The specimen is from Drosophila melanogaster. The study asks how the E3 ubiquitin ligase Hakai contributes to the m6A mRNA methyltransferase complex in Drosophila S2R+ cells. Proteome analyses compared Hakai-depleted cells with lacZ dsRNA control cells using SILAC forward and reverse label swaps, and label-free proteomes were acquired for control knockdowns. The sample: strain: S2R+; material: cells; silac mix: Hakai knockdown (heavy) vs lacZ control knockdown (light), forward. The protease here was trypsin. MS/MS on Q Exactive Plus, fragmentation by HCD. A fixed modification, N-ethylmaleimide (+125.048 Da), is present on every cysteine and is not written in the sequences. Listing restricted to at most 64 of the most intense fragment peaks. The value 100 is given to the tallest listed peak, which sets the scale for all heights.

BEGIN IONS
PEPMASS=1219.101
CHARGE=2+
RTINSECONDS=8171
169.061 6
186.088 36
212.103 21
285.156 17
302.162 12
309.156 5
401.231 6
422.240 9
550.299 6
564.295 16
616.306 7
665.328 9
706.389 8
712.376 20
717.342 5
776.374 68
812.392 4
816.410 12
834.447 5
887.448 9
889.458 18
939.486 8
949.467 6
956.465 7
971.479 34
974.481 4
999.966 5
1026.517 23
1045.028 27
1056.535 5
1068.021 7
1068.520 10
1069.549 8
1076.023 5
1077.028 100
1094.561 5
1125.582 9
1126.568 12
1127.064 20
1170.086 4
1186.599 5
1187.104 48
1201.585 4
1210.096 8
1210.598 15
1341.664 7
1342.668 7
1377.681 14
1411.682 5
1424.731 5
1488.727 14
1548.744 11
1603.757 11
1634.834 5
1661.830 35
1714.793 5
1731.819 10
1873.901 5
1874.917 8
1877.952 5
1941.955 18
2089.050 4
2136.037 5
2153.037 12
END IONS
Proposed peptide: GQVPNPIQDFSEVHLPDYVM(ox)K(+8)
P(correct): 0.99
Modifications: oxidation on M20 and a heavy SILAC label on K21
Formula: C103[13C]6H165N25[15N]2O34S
Cleavages seen: 14 of 20
Protein: ATP-dependent RNA helicase p62 (Rm62, P19109)
Protein positions: 274-294
Order not shown by the fragments: G1-Q2, P4-N5, P6-I7, S11-E12, P16-D17, M20-K21
Peak annotations: 1077.028 (y18 2+), 776.374 (y6), 1187.104 (precursor-CH4SO 2+), 186.088 (b2), 1661.830 (b15), 971.479 (y16 2+), 1045.028 (y18-CH4SO 2+), 1026.517 (y8), 212.103 (internal PN), 712.376 (y6-CH4SO), 1127.064 (y19 2+ iso1), 1941.955 (y16), 889.458 (y7), 285.156 (b3), 564.295 (y4), 1210.598 (precursor-NH3 2+), 1488.727 (y12), 302.162 (y2), 2153.037 (y18), 1126.568 (y19 2+), 1548.744 (b14), 1603.757 (y13), 1068.520 (b19 2+), 1731.819 (y14), 422.240 (internal PNPI), 1125.582 (y9), 665.328 (internal PNPIQD), 939.486 (y16-CH4SO 2+), 1874.917 (b17 iso1), 706.389 (b7), 1210.096 (precursor-H2O 2+), 1342.668 (y11 iso1), 1341.664 (y11), 1068.021 (y18-H2O 2+), 401.231 (y3), 949.467 (b9), 550.299 (internal PNPIQ), 169.061 (b2-NH3), 1094.561 (y19-CH4SO 2+), 2136.037 (b19), 1424.731 (y12-CH4SO), 834.447 (b8), 1714.793 (y14-NH3), 1873.901 (b17), 1411.682 (b13), 309.156 (internal PNP), 1877.952 (y16-CH4SO), 2089.050 (y18-CH4SO)